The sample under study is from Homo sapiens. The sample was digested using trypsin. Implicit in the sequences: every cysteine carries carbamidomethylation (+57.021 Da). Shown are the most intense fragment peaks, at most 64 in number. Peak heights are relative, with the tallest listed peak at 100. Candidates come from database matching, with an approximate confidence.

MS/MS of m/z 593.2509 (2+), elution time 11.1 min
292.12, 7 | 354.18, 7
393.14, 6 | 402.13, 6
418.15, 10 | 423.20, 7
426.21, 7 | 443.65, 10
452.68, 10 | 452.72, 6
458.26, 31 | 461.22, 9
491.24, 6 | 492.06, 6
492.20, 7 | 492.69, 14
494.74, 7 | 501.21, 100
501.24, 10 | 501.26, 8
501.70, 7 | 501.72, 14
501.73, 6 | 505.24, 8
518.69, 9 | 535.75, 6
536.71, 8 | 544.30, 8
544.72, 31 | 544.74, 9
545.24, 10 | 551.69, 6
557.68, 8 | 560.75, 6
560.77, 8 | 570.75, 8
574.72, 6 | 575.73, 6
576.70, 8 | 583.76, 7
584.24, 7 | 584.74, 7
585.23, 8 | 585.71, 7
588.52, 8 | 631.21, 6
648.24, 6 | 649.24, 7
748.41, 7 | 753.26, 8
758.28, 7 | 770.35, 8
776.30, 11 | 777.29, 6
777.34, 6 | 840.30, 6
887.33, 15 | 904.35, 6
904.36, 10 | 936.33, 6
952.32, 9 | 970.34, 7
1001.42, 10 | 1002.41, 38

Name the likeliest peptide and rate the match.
{"PSPQQTEY[Phospho]R": 0.99}

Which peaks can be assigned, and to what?
501.21 -> y7 2+, 544.72 -> y8 2+, 887.33 -> y6-NH3, 492.69 -> y7-NH3 2+, 776.30 -> y5, 418.15 -> y2, 452.68 -> y6 2+, 904.36 -> y6, 1001.42 -> y7, 584.74 -> p-NH3 2+, 758.28 -> y5-H2O, 492.20 -> y7-H2O 2+, 354.18 -> internal-PQQ, 584.24 -> p-H2O 2+, 648.24 -> y4, 631.21 -> y4-NH3